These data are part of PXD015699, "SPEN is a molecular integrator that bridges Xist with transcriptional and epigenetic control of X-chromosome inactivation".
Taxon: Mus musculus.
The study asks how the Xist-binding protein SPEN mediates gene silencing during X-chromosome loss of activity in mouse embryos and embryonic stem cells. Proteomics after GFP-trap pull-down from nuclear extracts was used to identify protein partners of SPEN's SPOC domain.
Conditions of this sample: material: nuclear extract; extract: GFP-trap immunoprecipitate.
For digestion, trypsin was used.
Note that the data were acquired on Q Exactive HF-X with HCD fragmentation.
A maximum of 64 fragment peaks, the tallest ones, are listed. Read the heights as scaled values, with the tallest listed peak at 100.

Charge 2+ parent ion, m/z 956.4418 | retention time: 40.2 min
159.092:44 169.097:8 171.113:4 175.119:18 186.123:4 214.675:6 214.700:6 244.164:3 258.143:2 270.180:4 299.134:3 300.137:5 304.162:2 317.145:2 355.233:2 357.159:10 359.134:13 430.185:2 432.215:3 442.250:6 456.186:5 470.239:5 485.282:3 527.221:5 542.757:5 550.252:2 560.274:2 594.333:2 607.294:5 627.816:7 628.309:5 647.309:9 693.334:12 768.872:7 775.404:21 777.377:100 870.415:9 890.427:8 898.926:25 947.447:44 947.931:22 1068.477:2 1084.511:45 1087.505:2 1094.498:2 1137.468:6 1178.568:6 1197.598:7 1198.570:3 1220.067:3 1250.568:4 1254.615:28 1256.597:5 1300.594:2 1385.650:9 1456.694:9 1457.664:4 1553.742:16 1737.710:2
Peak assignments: y1 at 175.12, y2 at 304.16, y3 at 432.22, y4 at 560.27, y5 at 647.31, y6 at 775.40, y7 at 890.43, y8 at 947.45, y9 at 1084.51, y9(2+) at 542.76, y10 at 1197.60, y11 at 1254.62, y11(2+) at 627.82, y12 at 1385.65, y12(2+) at 693.33, y13 at 1456.69, y14 at 1553.74, y14(2+) at 777.38, y15(2+) at 870.42, y16(2+) at 898.93, b3 at 359.13, b4 at 456.19, b5 at 527.22, b11 at 1137.47, y14-NH3(2+) at 768.87, precursor-NH3(2+) at 947.93, internal PA at 169.10, internal GI at 171.11, internal PAM at 300.14, internal PAMG at 357.16, internal PAMGI at 470.24, imm(W) at 159.09
Best match: DGWPAMGIHGDKSQQER 99%
Modifications: none
Theoretical neutral mass: 1910.8693 Da
Mass error: -0.2 ppm
Share of listed intensity explained: 85%
Bonds covered: 16 of 16
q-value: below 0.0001
Neutral mass: 1910.869 Da
Order taken from the database: none